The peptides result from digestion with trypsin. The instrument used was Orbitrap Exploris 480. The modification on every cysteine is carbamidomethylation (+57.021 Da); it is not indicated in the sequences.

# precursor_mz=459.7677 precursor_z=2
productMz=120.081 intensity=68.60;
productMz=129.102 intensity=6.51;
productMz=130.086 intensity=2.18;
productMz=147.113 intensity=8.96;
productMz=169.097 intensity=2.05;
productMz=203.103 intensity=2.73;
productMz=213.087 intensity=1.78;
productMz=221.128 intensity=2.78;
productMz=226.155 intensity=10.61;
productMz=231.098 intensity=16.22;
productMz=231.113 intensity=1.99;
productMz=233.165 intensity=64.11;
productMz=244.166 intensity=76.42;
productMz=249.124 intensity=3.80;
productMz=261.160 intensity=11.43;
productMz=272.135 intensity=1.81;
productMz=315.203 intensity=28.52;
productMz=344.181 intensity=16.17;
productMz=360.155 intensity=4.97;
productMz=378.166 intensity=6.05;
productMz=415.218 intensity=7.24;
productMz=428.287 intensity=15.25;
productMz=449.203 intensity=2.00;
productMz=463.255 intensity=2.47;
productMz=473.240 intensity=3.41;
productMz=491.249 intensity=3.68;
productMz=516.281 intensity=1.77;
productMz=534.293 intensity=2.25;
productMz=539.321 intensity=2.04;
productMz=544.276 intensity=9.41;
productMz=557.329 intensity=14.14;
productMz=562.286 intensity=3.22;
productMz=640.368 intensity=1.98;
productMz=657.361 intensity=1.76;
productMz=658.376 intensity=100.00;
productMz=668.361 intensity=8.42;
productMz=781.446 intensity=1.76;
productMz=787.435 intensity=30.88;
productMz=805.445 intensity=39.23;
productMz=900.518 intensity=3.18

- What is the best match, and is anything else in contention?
  LFTEIAPK
Conf.: secure, 99%

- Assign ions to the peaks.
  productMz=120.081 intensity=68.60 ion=immonium F;
productMz=129.102 intensity=6.51 ion=y1-H2O;
productMz=130.086 intensity=2.18 ion=y1-NH3;
productMz=147.113 intensity=8.96 ion=y1;
productMz=169.097 intensity=2.05 ion=internal AP;
productMz=203.103 intensity=2.73 ion=internal TE-CO;
productMz=213.087 intensity=1.78 ion=internal TE-H2O;
productMz=221.128 intensity=2.78 ion=internal FT-CO;
productMz=226.155 intensity=10.61 ion=y2-H2O;
productMz=231.098 intensity=16.22 ion=internal TE;
productMz=231.113 intensity=1.99 ion=internal FT-H2O;
productMz=233.165 intensity=64.11 ion=a2;
productMz=244.166 intensity=76.42 ion=y2;
productMz=249.124 intensity=3.80 ion=internal FT;
productMz=261.160 intensity=11.43 ion=b2;
productMz=272.135 intensity=1.81 ion=?;
productMz=315.203 intensity=28.52 ion=y3;
productMz=344.181 intensity=16.17 ion=internal TEI;
productMz=360.155 intensity=4.97 ion=internal FTE-H2O;
productMz=378.166 intensity=6.05 ion=internal FTE;
productMz=415.218 intensity=7.24 ion=internal TEIA;
productMz=428.287 intensity=15.25 ion=y4;
productMz=449.203 intensity=2.00 ion=?;
productMz=463.255 intensity=2.47 ion=a4;
productMz=473.240 intensity=3.41 ion=b4-H2O;
productMz=491.249 intensity=3.68 ion=b4;
productMz=516.281 intensity=1.77 ion=?;
productMz=534.293 intensity=2.25 ion=?;
productMz=539.321 intensity=2.04 ion=y5-H2O;
productMz=544.276 intensity=9.41 ion=?;
productMz=557.329 intensity=14.14 ion=y5;
productMz=562.286 intensity=3.22 ion=?;
productMz=640.368 intensity=1.98 ion=y6-H2O;
productMz=657.361 intensity=1.76 ion=b6-H2O;
productMz=658.376 intensity=100.00 ion=y6;
productMz=668.361 intensity=8.42 ion=?;
productMz=781.446 intensity=1.76 ion=?;
productMz=787.435 intensity=30.88 ion=y7-H2O;
productMz=805.445 intensity=39.23 ion=y7;
productMz=900.518 intensity=3.18 ion=?

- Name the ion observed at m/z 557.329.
  Ion: y5. m/z: 557.329. Corresponds to the last 5 residues (EIAPK), charge 1+.

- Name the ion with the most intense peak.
  m/z 658.376 is labelled y6, which refers to the last 6 residues (TEIAPK), charge 1+.

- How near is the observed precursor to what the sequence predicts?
  Calculated m/z 459.7684 implies an error of -1.5 ppm.